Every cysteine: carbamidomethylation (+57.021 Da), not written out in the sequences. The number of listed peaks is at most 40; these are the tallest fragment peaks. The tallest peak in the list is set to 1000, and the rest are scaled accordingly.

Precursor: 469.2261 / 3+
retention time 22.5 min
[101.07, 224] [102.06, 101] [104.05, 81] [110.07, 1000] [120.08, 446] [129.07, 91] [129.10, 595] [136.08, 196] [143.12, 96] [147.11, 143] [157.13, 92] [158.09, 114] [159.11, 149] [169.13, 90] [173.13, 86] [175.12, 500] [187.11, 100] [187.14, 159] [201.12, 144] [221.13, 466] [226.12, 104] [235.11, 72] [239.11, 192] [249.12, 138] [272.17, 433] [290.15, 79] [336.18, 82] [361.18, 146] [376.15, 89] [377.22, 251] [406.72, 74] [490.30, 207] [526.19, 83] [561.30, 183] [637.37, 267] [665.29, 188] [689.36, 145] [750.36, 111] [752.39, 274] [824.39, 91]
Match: HTGN(deam)DKDFLTTR, probability 0.95
Calculated mass: 1404.6634 Da; Mass error: -4.9 ppm; Share of listed intensity explained: 42%; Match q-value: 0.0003; Protein: Polyketide/non-ribosomal peptide synthetase (MXAN_2798, Q1D8K8); Taxon: Myxococcus xanthus; Order not fixed by the main ion series: H1-T2, G3-D5
Fragment assignments: 110.07 = immonium H, 120.08 = immonium F, 158.09 = y1-NH3, 175.12 = y1, 239.11 = b2, 376.15 = b7-H2O^2, 377.22 = y3, 490.30 = y4, 526.19 = b5, 637.37 = y5, 752.39 = y6

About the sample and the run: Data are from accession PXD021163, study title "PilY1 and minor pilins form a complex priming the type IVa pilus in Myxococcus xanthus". The sample comes from Myxococcus xanthus DK 1622. Experimental condition: strain: DK1622 derivative. Digest: trypsin. Spectrometer: Q Exactive.